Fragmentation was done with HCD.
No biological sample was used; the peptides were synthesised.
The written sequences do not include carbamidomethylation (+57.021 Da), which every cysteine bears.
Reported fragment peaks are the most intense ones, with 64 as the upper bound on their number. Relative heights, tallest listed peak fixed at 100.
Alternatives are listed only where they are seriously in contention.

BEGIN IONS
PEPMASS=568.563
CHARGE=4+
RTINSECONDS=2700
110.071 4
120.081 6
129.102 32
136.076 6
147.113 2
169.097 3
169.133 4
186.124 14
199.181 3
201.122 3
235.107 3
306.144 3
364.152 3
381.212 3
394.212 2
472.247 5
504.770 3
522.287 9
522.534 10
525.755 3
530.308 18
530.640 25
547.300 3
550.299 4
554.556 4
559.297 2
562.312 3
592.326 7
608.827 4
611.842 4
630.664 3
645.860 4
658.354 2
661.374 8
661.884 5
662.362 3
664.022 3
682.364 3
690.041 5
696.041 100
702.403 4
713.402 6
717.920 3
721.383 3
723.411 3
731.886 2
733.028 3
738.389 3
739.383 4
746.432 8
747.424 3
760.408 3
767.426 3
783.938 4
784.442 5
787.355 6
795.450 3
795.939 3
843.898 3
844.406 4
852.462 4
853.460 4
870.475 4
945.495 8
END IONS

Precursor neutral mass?
(m/z − 1.00728) × 4 = 2270.223 Da.

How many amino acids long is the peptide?
20 amino acid residues.

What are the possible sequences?
GKPVDAHYLGLLHFVKDFSK, firm, 99%

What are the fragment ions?
y(18)³⁺ at 696.04, y(1)-H2O at 129.10, b(2) at 186.12, y(16)²⁺ at 945.50, y(15)³⁺ at 592.33, immonium F at 120.08, immonium Y at 136.08, y(13)²⁺+i at 784.44, y(12)²⁺ at 702.40, y(11)²⁺ at 645.86, y(13)²⁺ at 783.94, b(6)-H2O at 550.30, immonium H at 110.07, y(14)²⁺ at 852.46, y(7) at 870.48, int(FS) at 235.11, b(2)-NH3 at 169.10, y(3) at 381.21, y(6) at 723.41, y(16)³⁺ at 630.66, y(1) at 147.11